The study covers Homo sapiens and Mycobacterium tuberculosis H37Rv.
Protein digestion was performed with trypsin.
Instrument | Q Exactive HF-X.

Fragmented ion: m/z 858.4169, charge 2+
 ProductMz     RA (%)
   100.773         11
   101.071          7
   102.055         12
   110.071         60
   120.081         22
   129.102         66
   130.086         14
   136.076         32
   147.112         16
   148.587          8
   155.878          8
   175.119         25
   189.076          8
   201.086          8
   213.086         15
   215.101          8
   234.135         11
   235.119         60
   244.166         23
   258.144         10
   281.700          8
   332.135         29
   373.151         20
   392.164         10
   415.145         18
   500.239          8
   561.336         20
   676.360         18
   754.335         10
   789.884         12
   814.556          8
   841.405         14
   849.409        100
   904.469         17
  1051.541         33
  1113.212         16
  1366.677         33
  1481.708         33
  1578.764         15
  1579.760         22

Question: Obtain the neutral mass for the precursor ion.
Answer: M = (m/z − 1.00728) × 2 = 1714.819 Da.

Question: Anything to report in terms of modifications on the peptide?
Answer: Negative.

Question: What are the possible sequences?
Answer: HPDSDIFLDDVTVSR
Chance of being right: 0.99

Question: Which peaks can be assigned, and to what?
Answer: precursor-H2O 2+ 849.409, b2 235.119, imm(H) 110.071, y9 1051.541, y12 1366.677, y13 1481.708, b3-H2O 332.135, y1 175.119, imm(F) 120.081, y14 M+1 1579.760, y5 561.336, internal PDSD 415.145, y6 676.360, y8 904.469, y14 1578.764, internal PD 213.086, y14 2+ 789.884, internal DV 215.101

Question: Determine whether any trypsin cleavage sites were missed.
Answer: Zero.

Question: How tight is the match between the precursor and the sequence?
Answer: Against the calculated m/z of 858.4154, the error is +1.8 ppm.

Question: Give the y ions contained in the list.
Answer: y1, y5, y6, y8, y9, y12, y13 and y14.